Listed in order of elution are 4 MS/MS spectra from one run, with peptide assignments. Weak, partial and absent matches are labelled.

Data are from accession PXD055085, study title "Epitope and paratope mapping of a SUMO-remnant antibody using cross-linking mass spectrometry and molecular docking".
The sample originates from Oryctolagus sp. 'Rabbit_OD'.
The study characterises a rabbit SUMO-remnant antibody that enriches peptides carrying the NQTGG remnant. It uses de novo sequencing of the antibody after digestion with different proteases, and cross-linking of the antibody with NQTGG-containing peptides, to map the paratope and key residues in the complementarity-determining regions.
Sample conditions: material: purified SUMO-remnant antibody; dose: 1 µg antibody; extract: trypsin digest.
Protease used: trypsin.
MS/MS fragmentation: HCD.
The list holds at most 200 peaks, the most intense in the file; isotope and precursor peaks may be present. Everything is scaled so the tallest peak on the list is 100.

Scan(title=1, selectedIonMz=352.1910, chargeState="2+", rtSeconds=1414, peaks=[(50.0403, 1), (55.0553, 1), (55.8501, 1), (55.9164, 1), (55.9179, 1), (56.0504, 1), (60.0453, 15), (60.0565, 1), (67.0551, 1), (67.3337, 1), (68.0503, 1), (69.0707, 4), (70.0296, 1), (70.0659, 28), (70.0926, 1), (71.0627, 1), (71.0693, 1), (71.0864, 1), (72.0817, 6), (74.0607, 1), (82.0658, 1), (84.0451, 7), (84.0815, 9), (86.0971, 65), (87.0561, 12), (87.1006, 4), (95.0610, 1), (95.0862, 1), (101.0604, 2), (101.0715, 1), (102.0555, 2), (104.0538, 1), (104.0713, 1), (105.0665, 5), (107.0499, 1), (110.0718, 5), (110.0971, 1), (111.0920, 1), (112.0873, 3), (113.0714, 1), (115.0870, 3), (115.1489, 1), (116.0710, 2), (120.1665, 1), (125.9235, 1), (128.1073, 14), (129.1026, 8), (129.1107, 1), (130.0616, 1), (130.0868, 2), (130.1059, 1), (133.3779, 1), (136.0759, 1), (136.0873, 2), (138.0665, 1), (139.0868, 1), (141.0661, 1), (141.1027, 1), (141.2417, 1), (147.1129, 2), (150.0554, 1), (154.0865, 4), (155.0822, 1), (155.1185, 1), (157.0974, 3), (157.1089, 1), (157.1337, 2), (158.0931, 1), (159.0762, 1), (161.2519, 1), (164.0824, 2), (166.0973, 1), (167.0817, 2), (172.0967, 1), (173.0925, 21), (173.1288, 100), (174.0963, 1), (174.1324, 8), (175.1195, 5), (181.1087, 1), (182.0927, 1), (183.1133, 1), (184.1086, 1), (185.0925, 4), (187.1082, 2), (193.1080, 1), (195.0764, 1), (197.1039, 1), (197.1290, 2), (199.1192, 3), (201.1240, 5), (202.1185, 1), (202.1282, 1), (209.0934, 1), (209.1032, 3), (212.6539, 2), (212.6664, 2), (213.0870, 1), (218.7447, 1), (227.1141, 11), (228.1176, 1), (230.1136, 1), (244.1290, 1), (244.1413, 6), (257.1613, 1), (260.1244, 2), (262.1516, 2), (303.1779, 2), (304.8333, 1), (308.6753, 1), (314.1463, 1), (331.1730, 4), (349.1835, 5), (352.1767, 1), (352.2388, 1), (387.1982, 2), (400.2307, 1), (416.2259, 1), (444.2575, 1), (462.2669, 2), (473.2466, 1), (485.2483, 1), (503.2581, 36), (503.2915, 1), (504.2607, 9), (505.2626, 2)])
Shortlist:
1. SISRSPG [60%]
Labelled peaks: 60.0453 is a1 | 70.0659 is P immonium | 71.0693 is P immonium M+1 | 86.0971 is L/I immonium | 87.1006 is L/I immonium M+1 | 112.0873 is R-NH3 immonium | 155.0822 is y2-H2O | 157.0974 is int. SP-CO | 167.0817 is int. SP-H2O | 173.0925 is y2 | 173.1288 is a2 | 174.0963 is y2 M+1 | 174.1324 is a2 M+1 | 183.1133 is b2-H2O | 185.0925 is int. SP | 201.1240 is b2 | 202.1282 is b2 M+1 | 244.1413 is int. SR | 260.1244 is y3 | 308.6753 is y6++ | 331.1730 is int. SRS | 416.2259 is y4 | 444.2575 is b4 | 485.2483 is y5-H2O | 503.2581 is y5 | 504.2607 is y5 M+1 | 505.2626 is y5 M+2

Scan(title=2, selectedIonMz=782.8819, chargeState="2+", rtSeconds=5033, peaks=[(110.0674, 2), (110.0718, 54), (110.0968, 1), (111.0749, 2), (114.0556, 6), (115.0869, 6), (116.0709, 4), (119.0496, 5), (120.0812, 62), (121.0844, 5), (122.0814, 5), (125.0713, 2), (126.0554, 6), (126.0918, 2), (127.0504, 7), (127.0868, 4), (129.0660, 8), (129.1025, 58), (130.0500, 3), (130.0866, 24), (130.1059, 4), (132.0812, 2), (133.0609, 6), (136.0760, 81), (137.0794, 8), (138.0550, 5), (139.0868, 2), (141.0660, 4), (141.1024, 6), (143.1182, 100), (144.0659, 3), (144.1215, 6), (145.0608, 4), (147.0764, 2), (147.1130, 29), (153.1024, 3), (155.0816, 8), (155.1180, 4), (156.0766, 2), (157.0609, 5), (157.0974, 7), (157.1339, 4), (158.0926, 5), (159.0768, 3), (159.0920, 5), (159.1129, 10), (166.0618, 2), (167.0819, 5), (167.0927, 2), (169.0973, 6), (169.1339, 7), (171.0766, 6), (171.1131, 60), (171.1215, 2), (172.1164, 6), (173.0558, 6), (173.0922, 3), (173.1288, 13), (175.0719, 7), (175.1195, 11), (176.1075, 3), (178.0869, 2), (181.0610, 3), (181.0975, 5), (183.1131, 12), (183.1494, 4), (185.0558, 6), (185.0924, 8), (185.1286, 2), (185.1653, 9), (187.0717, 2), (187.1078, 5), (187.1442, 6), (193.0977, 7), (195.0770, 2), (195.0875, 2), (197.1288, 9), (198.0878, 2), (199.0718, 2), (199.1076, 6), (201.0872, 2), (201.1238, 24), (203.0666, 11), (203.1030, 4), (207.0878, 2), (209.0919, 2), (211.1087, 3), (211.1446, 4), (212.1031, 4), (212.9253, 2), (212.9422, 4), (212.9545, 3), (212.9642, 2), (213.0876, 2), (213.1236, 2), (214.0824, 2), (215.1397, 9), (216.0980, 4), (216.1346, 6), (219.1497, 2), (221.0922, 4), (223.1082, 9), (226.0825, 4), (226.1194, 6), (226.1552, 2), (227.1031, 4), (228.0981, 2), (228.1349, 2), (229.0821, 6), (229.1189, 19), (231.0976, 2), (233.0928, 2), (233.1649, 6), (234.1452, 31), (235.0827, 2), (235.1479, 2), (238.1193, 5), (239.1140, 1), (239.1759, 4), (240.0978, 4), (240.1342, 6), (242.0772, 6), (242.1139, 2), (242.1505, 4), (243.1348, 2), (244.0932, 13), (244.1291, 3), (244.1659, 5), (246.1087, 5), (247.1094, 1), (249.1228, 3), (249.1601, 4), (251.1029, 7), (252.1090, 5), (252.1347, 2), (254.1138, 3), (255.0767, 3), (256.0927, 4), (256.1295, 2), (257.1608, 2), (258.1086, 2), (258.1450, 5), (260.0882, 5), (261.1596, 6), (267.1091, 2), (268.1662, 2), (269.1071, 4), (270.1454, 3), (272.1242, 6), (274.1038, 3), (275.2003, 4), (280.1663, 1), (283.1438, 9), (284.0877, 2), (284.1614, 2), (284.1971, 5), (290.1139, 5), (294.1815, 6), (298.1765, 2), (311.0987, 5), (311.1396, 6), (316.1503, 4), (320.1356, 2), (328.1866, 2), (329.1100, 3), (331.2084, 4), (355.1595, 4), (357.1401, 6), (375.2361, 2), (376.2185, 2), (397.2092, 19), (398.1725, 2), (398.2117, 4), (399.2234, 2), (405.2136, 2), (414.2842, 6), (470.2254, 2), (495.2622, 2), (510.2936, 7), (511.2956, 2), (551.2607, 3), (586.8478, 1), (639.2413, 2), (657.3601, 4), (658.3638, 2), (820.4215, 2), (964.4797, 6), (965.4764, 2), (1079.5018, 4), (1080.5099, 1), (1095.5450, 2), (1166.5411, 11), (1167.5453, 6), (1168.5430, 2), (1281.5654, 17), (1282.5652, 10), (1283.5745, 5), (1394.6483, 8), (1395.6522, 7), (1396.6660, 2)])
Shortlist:
1. AVLDSDGSYFLYSK [99%]
Chemical formula: C72H105N15O24 | Matched intensity: 56% | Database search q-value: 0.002 | Termini: one end was not made by the enzyme
Labelled peaks: 120.0812 is F immonium | 121.0844 is F immonium M+1 | 127.0504 is int. GS-H2O | 129.1025 is y1-H2O | 130.0866 is y1-NH3 | 130.1059 is y1-H2O M+1 | 136.0760 is Y immonium | 137.0794 is Y immonium M+1 | 143.1182 is a2 | 144.1215 is a2 M+1 | 145.0608 is int. GS | 147.1130 is y1 | 153.1024 is b2-H2O | 171.1131 is b2 | 172.1164 is b2 M+1 | 173.0558 is int. DG | 175.0719 is int. DS-CO | 185.0558 is int. DS-H2O | 201.1238 is int. LD-CO | 203.0666 is int. DS | 216.1346 is y2-H2O | 223.1082 is int. SY-CO | 229.1189 is int. LD | 233.0928 is int. SY-H2O | 233.1649 is int. FL-CO | 234.1452 is y2 | 235.1479 is y2 M+1 | 242.0772 is int. SDG-H2O | 251.1029 is int. SY | 260.0882 is int. SDG | 261.1596 is int. FL | 283.1438 is int. YF-CO | 284.1971 is b3 | 311.1396 is int. YF | 316.1503 is int. LDS | 328.1866 is int. VLD | 397.2092 is y3 | 398.1725 is int. SYF | 398.2117 is y3 M+1 | 399.2234 is b4 | 510.2936 is y4 | 511.2956 is y4 M+1 | 657.3601 is y5 | 658.3638 is y5 M+1 | 820.4215 is y6 | 964.4797 is y8 | 965.4764 is y8 M+1 | 1079.5018 is y9 | 1080.5099 is y9 M+1 | 1166.5411 is y10 | 1167.5453 is y10 M+1 | 1168.5430 is y10 M+2 | 1281.5654 is y11 | 1282.5652 is y11 M+1 | 1283.5745 is y11 M+2 | 1394.6483 is y12 | 1395.6522 is y12 M+1 | 1396.6660 is y12 M+2

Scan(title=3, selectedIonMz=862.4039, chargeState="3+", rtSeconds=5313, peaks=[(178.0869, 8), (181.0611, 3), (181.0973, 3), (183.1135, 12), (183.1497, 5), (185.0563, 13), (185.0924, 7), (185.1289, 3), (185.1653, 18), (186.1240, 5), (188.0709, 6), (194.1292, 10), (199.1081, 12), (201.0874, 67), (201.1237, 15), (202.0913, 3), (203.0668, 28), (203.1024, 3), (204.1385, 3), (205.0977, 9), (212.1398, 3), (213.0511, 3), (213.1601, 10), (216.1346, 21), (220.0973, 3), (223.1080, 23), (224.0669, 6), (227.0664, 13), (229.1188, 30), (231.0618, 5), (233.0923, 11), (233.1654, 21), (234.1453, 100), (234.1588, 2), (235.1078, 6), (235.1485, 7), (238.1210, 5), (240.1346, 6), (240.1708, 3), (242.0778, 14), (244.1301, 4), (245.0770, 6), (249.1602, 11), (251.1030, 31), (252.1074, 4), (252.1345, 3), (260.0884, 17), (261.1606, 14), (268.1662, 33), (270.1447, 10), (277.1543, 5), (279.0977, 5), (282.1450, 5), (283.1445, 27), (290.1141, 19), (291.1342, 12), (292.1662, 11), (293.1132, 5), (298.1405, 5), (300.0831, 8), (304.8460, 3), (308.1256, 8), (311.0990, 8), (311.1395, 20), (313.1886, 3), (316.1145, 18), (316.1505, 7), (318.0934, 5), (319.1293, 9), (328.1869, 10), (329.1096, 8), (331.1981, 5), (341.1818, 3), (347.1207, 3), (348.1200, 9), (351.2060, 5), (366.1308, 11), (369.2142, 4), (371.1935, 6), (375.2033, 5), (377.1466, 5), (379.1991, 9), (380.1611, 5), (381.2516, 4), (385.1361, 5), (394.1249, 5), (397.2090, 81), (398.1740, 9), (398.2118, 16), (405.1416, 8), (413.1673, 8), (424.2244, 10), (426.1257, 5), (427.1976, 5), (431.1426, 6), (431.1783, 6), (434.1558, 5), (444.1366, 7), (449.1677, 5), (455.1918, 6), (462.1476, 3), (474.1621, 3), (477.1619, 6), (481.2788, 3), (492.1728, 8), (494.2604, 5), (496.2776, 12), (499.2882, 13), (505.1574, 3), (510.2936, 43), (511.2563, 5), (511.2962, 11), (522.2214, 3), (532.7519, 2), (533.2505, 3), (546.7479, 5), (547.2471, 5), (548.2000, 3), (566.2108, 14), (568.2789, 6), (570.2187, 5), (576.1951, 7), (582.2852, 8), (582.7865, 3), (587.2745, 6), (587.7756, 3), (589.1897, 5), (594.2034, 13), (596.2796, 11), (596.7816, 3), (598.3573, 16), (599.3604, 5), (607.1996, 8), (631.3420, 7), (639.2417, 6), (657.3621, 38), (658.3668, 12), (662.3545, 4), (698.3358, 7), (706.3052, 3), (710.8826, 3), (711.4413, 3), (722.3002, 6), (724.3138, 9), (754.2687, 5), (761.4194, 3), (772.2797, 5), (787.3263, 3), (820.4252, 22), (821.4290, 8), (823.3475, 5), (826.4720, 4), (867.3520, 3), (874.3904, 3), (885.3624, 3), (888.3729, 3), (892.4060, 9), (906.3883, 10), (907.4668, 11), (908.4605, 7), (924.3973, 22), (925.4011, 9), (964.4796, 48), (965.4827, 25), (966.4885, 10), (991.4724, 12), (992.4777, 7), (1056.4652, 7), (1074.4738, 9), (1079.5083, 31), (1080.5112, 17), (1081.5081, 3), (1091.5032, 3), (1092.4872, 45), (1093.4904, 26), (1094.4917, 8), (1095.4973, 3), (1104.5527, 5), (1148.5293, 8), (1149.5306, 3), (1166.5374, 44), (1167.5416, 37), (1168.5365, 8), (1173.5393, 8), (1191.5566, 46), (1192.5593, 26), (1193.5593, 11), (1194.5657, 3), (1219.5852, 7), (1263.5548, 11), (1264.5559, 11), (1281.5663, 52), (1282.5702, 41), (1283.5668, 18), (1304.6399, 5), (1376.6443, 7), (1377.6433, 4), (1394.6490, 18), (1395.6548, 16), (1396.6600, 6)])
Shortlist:
1. AEDN[+0.9840]YKTTPAVLDSDGSYFLYSK [99%]
Chemical formula: C116H169N25O42 | Matched intensity: 79% | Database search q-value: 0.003
Labelled peaks: 185.0563 is int. DS-H2O | 185.0924 is int. TT-H2O | 185.1653 is int. VL-CO | 199.1081 is y3++ | 201.0874 is b2 | 201.1237 is int. LD-CO | 202.0913 is b2 M+1 | 203.0668 is int. DS | 203.1024 is int. TT | 213.1601 is int. VL | 216.1346 is y2-H2O | 223.1080 is int. SY-CO | 227.0664 is int. ED-H2O | 229.1188 is int. LD | 231.0618 is int. DN[+0.9840] | 233.0923 is int. SY-H2O | 233.1654 is int. FL-CO | 234.1453 is y2 | 235.1485 is y2 M+1 | 242.0778 is int. SDG-H2O | 245.0770 is int. ED | 249.1602 is int. LY-CO | 251.1030 is int. SY | 252.1074 is int. SY M+1 | 252.1345 is int. TPA-H2O | 260.0884 is int. SDG | 261.1606 is int. FL | 268.1662 is int. PAV | 270.1447 is int. TPA | 277.1543 is int. LY | 279.0977 is int. N[+0.9840]Y | 283.1445 is int. YF-CO | 290.1141 is int. GSY-H2O | 292.1662 is int. YK | 298.1405 is int. LDS-H2O | 300.0831 is int. DSD-H2O | 308.1256 is int. GSY | 311.1395 is int. YF | 313.1886 is int. KTT-H2O | 316.1145 is b3 | 316.1505 is int. LDS | 318.0934 is int. DSD | 328.1869 is int. VLD | 331.1981 is int. KTT | 347.1207 is int. SDGS | 369.2142 is int. TPAV | 371.1935 is int. TTPA | 379.1991 is y3-H2O | 380.1611 is int. SYF-H2O | 381.2516 is int. PAVL | 394.1249 is int. DN[+0.9840]Y | 397.2090 is y3 | 398.1740 is int. SYF | 398.2118 is y3 M+1 | 424.2244 is int. YFL | 431.1426 is b4 | 431.1783 is int. LDSD | 455.1918 is int. GSYF | 494.2604 is int. YKTT | 496.2776 is int. PAVLD | 510.2936 is y4 | 511.2563 is int. SYFL | 511.2962 is y4 M+1 | 522.2214 is int. DN[+0.9840]YK | 546.7479 is b10++ | 547.2471 is b10++ M+1 | 566.2108 is a5 | 576.1951 is b5-H2O | 587.2745 is b11-H2O++ | 587.7756 is b11-H2O++ M+1 | 594.2034 is b5 | 596.2796 is b11++ | 596.7816 is b11++ M+1 | 657.3621 is y5 | 658.3668 is y5 M+1 | 722.3002 is b6 | 820.4252 is y6 | 821.4290 is y6 M+1 | 823.3475 is b7 | 874.3904 is b17-H2O++ | 906.3883 is b8-H2O | 924.3973 is b8 | 925.4011 is b8 M+1 | 964.4796 is y8 | 965.4827 is y8 M+1 | 966.4885 is y8 M+2 | 1074.4738 is b10-H2O | 1079.5083 is y9 | 1080.5112 is y9 M+1 | 1081.5081 is y9 M+2 | 1092.4872 is b10 | 1093.4904 is b10 M+1 | 1094.4917 is b10 M+2 | 1095.4973 is b10 M+3 | 1148.5293 is y10-H2O | 1149.5306 is y10-H2O M+1 | 1166.5374 is y10 | 1167.5416 is y10 M+1 | 1168.5365 is y10 M+2 | 1173.5393 is b11-H2O | 1191.5566 is b11 | 1192.5593 is b11 M+1 | 1193.5593 is b11 M+2 | 1194.5657 is b11 M+3 | 1263.5548 is y11-H2O | 1264.5559 is y11-H2O M+1 | 1281.5663 is y11 | 1282.5702 is y11 M+1 | 1283.5668 is y11 M+2 | 1304.6399 is b12 | 1376.6443 is y12-H2O | 1377.6433 is y12-H2O M+1 | 1394.6490 is y12 | 1395.6548 is y12 M+1 | 1396.6600 is y12 M+2

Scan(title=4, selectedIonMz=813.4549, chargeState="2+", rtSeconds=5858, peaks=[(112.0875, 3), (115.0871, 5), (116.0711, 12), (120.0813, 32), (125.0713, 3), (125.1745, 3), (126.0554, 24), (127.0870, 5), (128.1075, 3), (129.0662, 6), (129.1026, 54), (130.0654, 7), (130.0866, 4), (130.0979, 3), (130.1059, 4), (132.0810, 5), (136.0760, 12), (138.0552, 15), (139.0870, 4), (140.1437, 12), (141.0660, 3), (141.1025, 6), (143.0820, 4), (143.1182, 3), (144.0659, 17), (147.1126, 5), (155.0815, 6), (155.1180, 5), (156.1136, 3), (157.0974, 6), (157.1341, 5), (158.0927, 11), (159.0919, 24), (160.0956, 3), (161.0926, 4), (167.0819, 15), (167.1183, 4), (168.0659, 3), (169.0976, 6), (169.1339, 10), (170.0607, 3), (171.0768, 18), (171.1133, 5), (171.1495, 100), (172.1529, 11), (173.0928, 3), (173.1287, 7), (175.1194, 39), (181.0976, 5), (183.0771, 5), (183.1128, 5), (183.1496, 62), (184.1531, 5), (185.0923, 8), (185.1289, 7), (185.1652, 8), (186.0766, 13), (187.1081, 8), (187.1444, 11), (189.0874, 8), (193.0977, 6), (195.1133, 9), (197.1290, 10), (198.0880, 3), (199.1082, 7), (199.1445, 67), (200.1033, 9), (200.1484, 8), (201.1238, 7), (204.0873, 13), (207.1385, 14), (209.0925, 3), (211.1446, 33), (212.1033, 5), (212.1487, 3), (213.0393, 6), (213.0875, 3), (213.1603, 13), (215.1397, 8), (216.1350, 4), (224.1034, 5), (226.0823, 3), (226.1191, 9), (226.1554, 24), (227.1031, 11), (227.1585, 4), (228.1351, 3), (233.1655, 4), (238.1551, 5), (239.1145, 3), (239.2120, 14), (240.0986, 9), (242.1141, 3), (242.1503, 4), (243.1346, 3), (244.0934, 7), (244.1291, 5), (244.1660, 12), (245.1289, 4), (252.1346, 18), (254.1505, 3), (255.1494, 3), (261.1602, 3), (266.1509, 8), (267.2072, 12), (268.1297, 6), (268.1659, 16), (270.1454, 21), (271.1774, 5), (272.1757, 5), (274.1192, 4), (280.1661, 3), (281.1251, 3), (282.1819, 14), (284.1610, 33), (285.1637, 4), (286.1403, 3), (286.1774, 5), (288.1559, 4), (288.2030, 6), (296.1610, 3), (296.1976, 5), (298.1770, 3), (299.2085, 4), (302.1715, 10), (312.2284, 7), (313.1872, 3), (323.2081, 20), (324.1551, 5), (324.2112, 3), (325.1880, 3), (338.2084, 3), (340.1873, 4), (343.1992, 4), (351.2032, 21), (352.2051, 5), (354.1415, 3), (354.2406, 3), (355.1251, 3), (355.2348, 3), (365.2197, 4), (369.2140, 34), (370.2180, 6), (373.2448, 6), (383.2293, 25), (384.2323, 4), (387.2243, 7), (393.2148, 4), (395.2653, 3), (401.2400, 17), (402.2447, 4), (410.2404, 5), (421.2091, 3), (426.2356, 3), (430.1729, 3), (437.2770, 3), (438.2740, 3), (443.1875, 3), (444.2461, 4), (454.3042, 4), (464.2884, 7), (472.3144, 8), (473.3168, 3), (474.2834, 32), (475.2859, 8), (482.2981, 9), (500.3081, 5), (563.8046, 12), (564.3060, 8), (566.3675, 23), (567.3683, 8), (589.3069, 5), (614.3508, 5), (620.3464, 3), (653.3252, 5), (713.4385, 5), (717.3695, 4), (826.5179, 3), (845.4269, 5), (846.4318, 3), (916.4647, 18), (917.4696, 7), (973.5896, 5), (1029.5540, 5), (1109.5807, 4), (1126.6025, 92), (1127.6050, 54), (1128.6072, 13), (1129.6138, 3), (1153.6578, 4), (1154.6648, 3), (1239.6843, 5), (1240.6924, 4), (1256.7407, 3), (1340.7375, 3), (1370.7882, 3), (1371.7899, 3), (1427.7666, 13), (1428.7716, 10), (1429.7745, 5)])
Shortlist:
1. VVSTLPIAQQDWLR [75%]
Labelled peaks: 112.0875 is R-NH3 immonium | 158.0927 is y1-NH3 | 159.0919 is W immonium | 160.0956 is W immonium M+1 | 171.1495 is a2 | 172.1529 is a2 M+1 | 175.1194 is y1 | 199.1445 is b2 | 200.1484 is b2 M+1 | 268.1659 is b3-H2O | 270.1454 is int. VST-H2O | 271.1774 is y2-NH3 | 282.1819 is int. PIA | 284.1610 is int. STL-H2O | 285.1637 is int. STL-H2O M+1 | 286.1774 is b3 | 288.1559 is int. VST | 288.2030 is y2 | 302.1715 is int. STL | 313.1872 is int. IAQ | 369.2140 is b4-H2O | 370.2180 is b4-H2O M+1 | 387.2243 is b4 | 395.2653 is int. LPIA | 401.2400 is int. VSTL | 402.2447 is int. VSTL M+1 | 410.2404 is int. PIAQ | 430.1729 is int. QDW | 443.1875 is int. AQQD | 472.3144 is a5 | 473.3168 is a5 M+1 | 474.2834 is y3 | 475.2859 is y3 M+1 | 482.2981 is b5-H2O | 500.3081 is b5 | 563.8046 is y9++ | 564.3060 is y9++ M+1 | 589.3069 is y4 | 620.3464 is y10++ | 653.3252 is int. PIAQQD | 717.3695 is y5 | 845.4269 is y6 | 846.4318 is y6 M+1 | 916.4647 is y7 | 917.4696 is y7 M+1 | 1029.5540 is y8 | 1109.5807 is y9-NH3 | 1126.6025 is y9 | 1127.6050 is y9 M+1 | 1128.6072 is y9 M+2 | 1129.6138 is y9 M+3 | 1239.6843 is y10 | 1240.6924 is y10 M+1 | 1340.7375 is y11 | 1427.7666 is y12 | 1428.7716 is y12 M+1 | 1429.7745 is y12 M+2